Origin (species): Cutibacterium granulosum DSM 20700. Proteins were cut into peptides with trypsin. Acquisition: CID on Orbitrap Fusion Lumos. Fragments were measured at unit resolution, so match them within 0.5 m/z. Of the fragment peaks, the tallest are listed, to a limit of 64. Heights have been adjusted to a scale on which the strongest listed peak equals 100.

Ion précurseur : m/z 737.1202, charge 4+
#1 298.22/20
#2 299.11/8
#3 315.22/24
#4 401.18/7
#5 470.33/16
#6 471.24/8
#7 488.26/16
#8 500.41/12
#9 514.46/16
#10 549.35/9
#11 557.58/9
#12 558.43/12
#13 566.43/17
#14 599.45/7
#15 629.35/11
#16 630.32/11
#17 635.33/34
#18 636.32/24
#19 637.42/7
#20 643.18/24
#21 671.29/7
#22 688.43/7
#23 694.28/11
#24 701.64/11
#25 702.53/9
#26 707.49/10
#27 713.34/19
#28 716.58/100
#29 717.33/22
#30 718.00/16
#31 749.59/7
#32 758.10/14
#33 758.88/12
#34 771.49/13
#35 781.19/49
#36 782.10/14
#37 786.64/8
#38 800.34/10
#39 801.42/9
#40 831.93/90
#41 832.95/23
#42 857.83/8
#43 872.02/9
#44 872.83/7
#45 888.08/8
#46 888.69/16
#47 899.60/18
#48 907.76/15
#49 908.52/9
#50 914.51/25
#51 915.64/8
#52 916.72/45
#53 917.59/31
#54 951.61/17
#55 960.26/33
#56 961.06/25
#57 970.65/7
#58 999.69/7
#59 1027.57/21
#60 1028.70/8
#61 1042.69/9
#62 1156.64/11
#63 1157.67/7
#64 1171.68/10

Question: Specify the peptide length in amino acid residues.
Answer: Its length is 25 residues.

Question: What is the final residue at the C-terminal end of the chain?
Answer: R (arginine).

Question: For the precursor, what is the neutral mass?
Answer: M = (m/z − 1.00728) × 4 = 2944.452 Da.

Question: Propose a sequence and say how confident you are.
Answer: WKPMIEEISGLTEGQDFHLVFSPER (almost certain)

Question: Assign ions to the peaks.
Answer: 401.18 y(3) | 488.26 y(4) | 635.33 y(5) | 566.43 y(9) 2+ | 716.58 y(12) 2+ | 781.19 y(13) 2+ | 888.08 y(15) 2+ | 916.72 y(16) 2+ | 960.26 y(17) 2+ | 315.22 b(2) | 914.51 b(7) | 1027.57 b(8) | 514.46 b(8) 2+ | 1171.68 b(10) | 758.10 b(13) 2+ | 786.64 b(14) 2+ | 707.49 y(12)-H2O 2+ | 298.22 b(2)-NH3 | 915.64 b(7) M+1 | 1028.70 b(8) M+1

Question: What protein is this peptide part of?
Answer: Nucleotide sugar dehydrogenase (H641_03702, U1GK67), residues 133 to 157.

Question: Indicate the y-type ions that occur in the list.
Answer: y3, y4, y5, y9, y12, y13, y15, y16 and y17.